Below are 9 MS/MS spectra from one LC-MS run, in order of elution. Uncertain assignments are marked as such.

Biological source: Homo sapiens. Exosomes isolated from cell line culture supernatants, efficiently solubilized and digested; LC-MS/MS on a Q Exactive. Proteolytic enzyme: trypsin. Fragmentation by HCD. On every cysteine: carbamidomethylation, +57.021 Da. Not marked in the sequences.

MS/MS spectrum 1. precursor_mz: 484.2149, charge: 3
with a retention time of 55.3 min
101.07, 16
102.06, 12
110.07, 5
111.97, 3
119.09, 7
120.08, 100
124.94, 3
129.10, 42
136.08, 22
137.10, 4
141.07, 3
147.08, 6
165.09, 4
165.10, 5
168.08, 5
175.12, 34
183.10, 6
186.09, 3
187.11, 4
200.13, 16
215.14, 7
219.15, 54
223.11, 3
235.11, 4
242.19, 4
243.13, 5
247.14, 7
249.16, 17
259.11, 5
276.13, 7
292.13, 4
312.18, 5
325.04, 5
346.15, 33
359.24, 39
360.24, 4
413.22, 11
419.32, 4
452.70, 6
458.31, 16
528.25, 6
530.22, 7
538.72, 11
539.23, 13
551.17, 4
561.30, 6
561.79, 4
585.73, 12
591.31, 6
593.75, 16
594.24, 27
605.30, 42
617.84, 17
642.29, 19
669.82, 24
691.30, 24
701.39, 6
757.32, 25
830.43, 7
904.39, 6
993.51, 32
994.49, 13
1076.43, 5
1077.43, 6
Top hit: VFQGN(+0.98)FDNDTHR (confidence 0.99)
Molecular formula: C62H87N19O22
Intensity explained: 42%
Taxon: Homo sapiens
Measured neutral mass: 1449.623 Da
Residues whose order the peaks leave open: V1-F2, G4-N5
Annotation: 101.07 immonium Q, 110.07 immonium H, 120.08 immonium F, 175.12 y(1)+, 219.15 a(2)+, 247.14 b(2)+, 312.18 y(2)+, 413.22 y(3)+, 452.70 y(7)++, 528.25 y(4)+, 538.72 y(9)++, 539.23 y(9)++ M+1, 593.75 y(10)-H2O++, 594.24 y(10)-NH3++, 642.29 y(5)+, 757.32 y(6)+, 904.39 y(7)+, 1076.43 y(9)+

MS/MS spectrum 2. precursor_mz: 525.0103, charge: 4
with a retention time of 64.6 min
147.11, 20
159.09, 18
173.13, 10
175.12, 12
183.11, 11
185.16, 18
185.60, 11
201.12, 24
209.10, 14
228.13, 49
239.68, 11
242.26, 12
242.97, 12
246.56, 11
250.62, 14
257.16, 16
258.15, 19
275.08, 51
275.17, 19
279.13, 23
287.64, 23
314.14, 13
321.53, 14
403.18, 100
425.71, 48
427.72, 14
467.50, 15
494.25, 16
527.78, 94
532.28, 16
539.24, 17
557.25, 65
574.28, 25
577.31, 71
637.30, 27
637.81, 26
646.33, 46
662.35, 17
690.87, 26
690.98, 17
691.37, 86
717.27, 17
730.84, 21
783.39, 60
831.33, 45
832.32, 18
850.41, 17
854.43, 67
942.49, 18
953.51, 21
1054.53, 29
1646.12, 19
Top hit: KCGGPGCGGLVTVAHNAWQK (confidence 0.99)
Molecular formula: C89H141N29O26S2
Intensity explained: 66%
Taxon: Homo sapiens
Measured neutral mass: 2096.012 Da
Residues whose order the peaks leave open: K1-G4, A17-W18
Annotation: 147.11 y(1)+, 159.09 immonium W, 173.13 internal VT-CO, 183.11 internal VT-H2O, 201.12 internal VT, 209.10 internal AH, 228.13 internal GGL, 250.62 b(5)++, 257.16 y(2)-H2O+, 258.15 y(2)-NH3+, 275.08 internal CGG, 275.17 y(2)+, 279.13 b(6)++, 403.18 b(4)+, 427.72 y(7)++, 527.78 y(9)++, 532.28 y(4)+, 539.24 b(6)-H2O+, 557.25 b(6)+, 577.31 y(10)++, 646.33 y(5)+, 690.87 y(13)++, 717.27 b(7)+, 783.39 y(6)+, 831.33 b(9)+, 854.43 y(7)+, 953.51 y(8)+, 1054.53 y(9)+

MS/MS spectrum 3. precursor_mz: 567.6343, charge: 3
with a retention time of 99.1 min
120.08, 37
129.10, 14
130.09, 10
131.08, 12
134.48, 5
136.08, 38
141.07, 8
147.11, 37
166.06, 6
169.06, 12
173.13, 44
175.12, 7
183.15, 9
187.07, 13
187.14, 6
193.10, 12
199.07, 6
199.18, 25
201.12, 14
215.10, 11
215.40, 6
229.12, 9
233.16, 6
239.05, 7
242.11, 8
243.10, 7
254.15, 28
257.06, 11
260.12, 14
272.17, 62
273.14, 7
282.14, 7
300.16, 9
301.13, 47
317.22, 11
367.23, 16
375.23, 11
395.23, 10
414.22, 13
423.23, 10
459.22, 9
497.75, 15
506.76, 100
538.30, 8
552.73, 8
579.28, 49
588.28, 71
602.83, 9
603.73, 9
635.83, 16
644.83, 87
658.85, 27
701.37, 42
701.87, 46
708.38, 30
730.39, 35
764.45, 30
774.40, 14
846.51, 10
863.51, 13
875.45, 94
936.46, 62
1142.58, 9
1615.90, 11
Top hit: EGLLLYHTEN(+0.98)NVGLK (confidence 0.55) / EGLLLYHTENN(+0.98)VGLK (confidence 0.45)
Taxon: Homo sapiens
Measured neutral mass: 1699.881 Da
Annotation for the leading candidate: 129.10 y(1)-H2O+, 130.09 y(1)-NH3+, 136.08 immonium Y, 147.11 y(1)+, 169.06 b(2)-H2O+, 187.07 b(2)+, 273.14 internal YH-CO, 282.14 b(3)-H2O+, 300.16 b(3)+, 301.13 internal YH, 317.22 y(3)+, 395.23 b(4)-H2O+, 414.22 internal LYH, 497.75 y(9)-H2O++, 506.76 y(9)++, 579.28 y(10)-H2O++, 588.28 y(10)++, 635.83 y(11)-H2O++, 644.83 y(11)++, 701.37 y(12)++, 701.87 y(12)++ M+1, 774.40 y(7)+, 875.45 y(8)+

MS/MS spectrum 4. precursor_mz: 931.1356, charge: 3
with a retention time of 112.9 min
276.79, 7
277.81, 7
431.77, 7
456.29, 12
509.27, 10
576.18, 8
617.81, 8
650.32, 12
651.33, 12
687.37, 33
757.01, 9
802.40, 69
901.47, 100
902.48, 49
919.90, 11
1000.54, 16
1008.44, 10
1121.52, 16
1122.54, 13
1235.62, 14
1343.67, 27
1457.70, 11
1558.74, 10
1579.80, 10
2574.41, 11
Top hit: NKGCSSSTSVLLTLDNNVVN(+0.98)GSSPAIR (confidence 0.90)
Molecular formula: C114H195N35O44S
Intensity explained: 59%
Taxon: Homo sapiens
Measured neutral mass: 2790.385 Da
Residues whose order the peaks leave open: N1-V10, T13-L14, D15-N17, G21-S23, P24-R27
Annotation: 456.29 y(4)+, 617.81 b(12)++, 687.37 y(7)+, 802.40 y(8)+, 901.47 y(9)+, 1000.54 y(10)+, 1008.44 b(10)+, 1121.52 b(11)+, 1343.67 y(13)+

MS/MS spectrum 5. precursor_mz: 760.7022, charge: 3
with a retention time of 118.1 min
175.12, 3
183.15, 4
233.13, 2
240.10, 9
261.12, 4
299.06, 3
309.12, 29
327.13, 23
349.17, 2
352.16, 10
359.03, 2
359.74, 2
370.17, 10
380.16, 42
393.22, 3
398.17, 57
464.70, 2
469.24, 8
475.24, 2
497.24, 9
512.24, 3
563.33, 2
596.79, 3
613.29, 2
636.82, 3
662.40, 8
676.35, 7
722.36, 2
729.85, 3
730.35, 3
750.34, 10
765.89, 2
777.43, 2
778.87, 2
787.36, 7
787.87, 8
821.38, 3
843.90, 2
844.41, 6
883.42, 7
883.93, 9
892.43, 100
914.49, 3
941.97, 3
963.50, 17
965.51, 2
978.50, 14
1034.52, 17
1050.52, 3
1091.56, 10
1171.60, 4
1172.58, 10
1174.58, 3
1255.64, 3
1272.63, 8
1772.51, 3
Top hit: (-17.03)-QQSAVPLDGETHAGEDVAVFAR (confidence 0.99)
Molecular formula: C98H150N28O35
Intensity explained: 75%
Taxon: Homo sapiens
Measured neutral mass: 2279.085 Da
Residues whose order the peaks leave open: Q1-Q2, G9-E10, G14-E15, A18-V19, F20-A21
Annotation: 175.12 y(1)+, 240.10 b(2)+, 309.12 b(3)-H2O+, 327.13 b(3)+, 370.17 a(4)+, 380.16 b(4)-H2O+, 393.22 y(3)+, 398.17 b(4)+, 469.24 a(5)+, 497.24 b(5)+, 512.24 internal PLDGE, 563.33 y(5)+, 636.82 y(12)++, 662.40 y(6)+, 729.85 y(14)++, 730.35 y(14)++ M+1, 777.43 y(7)+, 787.36 y(15)++, 843.90 y(16)++, 883.42 y(17)-H2O++, 883.93 y(17)-NH3++, 892.43 y(17)++, 941.97 y(18)++, 963.50 y(9)+, 1034.52 y(10)+, 1171.60 y(11)+, 1272.63 y(12)+

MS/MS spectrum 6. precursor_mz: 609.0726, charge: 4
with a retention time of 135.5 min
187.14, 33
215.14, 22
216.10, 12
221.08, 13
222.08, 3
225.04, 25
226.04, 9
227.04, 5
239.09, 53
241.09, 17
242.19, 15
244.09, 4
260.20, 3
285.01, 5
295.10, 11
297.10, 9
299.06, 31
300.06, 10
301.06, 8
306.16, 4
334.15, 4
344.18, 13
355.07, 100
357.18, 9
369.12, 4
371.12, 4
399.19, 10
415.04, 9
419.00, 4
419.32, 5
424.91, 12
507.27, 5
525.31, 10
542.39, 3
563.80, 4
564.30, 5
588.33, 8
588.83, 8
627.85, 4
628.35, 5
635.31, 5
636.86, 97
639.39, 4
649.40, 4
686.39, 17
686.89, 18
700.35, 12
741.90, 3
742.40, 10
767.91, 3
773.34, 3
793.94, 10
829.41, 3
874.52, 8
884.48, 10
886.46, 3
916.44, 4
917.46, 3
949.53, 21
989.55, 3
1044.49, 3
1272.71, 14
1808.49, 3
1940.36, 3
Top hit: TLELGADFSQVPSVDHVLHQLK (confidence 0.99)
Molecular formula: C109H173N29O34
Intensity explained: 44%
Taxon: Homo sapiens
Measured neutral mass: 2432.261 Da
Residues whose order the peaks leave open: T1-L2, L4-D7, S9-Q10, S13-V14, D15-L18, H19-Q20, L21-K22
Annotation: 187.14 a(2)+, 215.14 b(2)+, 242.19 y(2)-H2O+, 244.09 internal GAD, 260.20 y(2)+, 344.18 b(3)+, 357.18 internal LGAD, 399.19 internal PSVD, 424.91 y(11)+++, 525.31 y(4)+, 588.33 y(10)++, 588.83 y(10)++ M+1, 627.85 y(11)-H2O++, 628.35 y(11)-H2O++ M+1, 635.31 internal PSVDHV, 636.86 y(11)++, 686.39 y(12)++, 686.89 y(12)++ M+1, 700.35 b(7)+, 741.90 y(13)-NH3++, 793.94 y(14)++, 829.41 b(8)-H2O+, 916.44 b(9)-H2O+, 989.55 y(8)+, 1044.49 b(10)-H2O+, 1272.71 y(11)+

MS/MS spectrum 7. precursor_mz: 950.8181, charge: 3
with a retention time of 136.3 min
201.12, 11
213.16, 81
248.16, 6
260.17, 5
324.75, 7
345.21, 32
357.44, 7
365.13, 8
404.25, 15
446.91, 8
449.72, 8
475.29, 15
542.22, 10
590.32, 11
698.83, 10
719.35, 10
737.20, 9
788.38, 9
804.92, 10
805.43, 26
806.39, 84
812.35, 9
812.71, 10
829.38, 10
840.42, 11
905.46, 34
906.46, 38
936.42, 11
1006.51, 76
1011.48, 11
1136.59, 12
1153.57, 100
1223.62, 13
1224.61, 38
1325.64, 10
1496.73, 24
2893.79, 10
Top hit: VLISGPNDASTVSLGNTAFTVSEDAGTVK (confidence 0.90)
Molecular formula: C122H200N32O46
Intensity explained: 72%
Taxon: Homo sapiens
Measured neutral mass: 2849.432 Da
Residues whose order the peaks leave open: V1-L2, I3-L14, G15-T17, G26-K29
Annotation: 201.12 internal IS, 213.16 b(2)+, 404.25 y(4)+, 475.29 y(5)+, 590.32 y(6)+, 719.35 y(7)+, 788.38 y(8)-H2O+, 806.39 y(8)+, 905.46 y(9)+, 906.46 y(9)+ M+1, 1006.51 y(10)+, 1136.59 b(12)-H2O+, 1153.57 y(11)+, 1223.62 b(13)-H2O+, 1224.61 y(12)+, 1496.73 y(15)+

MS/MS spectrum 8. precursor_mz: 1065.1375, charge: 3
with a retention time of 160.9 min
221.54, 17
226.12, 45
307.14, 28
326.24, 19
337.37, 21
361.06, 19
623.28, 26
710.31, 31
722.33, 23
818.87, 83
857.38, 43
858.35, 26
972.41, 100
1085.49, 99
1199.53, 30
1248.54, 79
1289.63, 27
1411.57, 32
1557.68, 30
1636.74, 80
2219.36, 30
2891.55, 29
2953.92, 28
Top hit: VLLFGECQYESCAPQYYLDFSTNTCK (confidence 0.90)
Molecular formula: C141H205N33O46S3
Intensity explained: 70%
Taxon: Homo sapiens
Measured neutral mass: 3192.391 Da
Residues whose order the peaks leave open: V1-L3, F4-A13, P14-Y16, T22-T24, C25-K26
Annotation: 226.12 internal PQ, 307.14 y(2)+, 326.24 b(3)+, 623.28 y(5)+, 710.31 y(6)+, 818.87 y(13)++, 857.38 y(7)+, 972.41 y(8)+, 1085.49 y(9)+, 1248.54 y(10)+, 1557.68 b(13)+, 1636.74 y(13)+

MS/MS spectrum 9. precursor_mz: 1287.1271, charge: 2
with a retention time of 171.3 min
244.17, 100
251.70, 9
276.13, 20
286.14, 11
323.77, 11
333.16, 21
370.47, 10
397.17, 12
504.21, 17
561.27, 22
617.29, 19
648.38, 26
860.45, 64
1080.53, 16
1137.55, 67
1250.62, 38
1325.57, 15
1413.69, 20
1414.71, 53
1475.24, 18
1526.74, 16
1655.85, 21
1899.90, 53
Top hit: FQGLDLN(+0.98)EELYLGGYPDYGAIPK (confidence 0.99)
Molecular formula: C120H173N25O38
Intensity explained: 76%
Taxon: Homo sapiens
Measured neutral mass: 2572.240 Da
Residues whose order the peaks leave open: F1-Q2, L4-D5, N7-E8, E9-L10, G14-Y15, P16-D17, Y18-I21, P22-K23
Annotation: 244.17 y(2)+, 276.13 b(2)+, 286.14 internal GLD, 333.16 b(3)+, 561.27 b(5)+, 617.29 internal PDYGAI, 648.38 y(6)+, 860.45 y(8)+, 1080.53 y(10)+, 1137.55 y(11)+, 1250.62 y(12)+, 1413.69 y(13)+, 1655.85 y(15)+, 1899.90 y(17)+